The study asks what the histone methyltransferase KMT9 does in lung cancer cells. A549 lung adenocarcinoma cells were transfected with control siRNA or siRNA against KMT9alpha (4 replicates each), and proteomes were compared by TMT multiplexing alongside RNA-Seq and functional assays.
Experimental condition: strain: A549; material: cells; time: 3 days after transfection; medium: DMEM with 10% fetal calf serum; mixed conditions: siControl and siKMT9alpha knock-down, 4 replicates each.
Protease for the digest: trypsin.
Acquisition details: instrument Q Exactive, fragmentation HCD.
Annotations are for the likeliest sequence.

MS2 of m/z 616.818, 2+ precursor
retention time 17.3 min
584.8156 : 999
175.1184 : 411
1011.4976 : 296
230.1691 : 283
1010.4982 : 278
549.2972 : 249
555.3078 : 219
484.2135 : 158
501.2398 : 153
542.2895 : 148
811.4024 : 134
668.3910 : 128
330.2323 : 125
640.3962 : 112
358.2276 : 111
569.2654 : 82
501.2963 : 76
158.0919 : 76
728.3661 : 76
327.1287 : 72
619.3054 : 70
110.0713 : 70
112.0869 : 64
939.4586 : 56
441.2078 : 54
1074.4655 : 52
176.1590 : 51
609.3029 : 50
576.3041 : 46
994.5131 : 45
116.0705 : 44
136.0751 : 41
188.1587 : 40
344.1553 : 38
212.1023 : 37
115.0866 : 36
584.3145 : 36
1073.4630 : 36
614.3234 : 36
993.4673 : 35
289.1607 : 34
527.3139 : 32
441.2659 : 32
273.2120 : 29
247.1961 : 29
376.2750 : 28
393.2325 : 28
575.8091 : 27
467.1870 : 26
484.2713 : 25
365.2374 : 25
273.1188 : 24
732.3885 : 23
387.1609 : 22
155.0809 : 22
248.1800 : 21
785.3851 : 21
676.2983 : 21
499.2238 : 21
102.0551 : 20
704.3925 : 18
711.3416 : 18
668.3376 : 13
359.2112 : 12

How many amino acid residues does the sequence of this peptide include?
9 amino acid residues.

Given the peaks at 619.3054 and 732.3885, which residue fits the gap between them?
A gap of 113.0831 fits leucine or isoleucine (L/I), residue mass 113.0841.

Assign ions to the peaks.
175.1184 y(1)
501.2398 y(5)
614.3234 y(6)
728.3661 y(7)
358.2276 b(1)
619.3054 b(3)
732.3885 b(4)
158.0919 y(1)-NH3
273.1188 y(2)-NH3
387.1609 y(4)-NH3
484.2135 y(5)-NH3
711.3416 y(7)-NH3
811.4024 y(8)-CH4SO
441.2659 b(2)-CH4SO
555.3078 b(3)-CH4SO
668.3910 b(4)-CH4SO
994.5131 b(8)-CH4SO
330.2323 a(1)
704.3925 a(4)
584.8156 precursor-CH4SO²⁺
212.1023 int. PGG
327.1287 int. PGGD
112.0869 Imm-R-NH3
230.1691 whole tag

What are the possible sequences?
(+229.16)-QM(+15.99)NIPGGDR [0.99]

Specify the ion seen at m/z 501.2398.
m/z: 501.2398 | Ion: y(5) | Description: the last 5 residues (PGGDR), charge 1+

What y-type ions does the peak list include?
y1, y5, y6 and y7.

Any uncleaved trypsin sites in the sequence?
No site was missed.

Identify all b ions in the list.
b1, b3 and b4.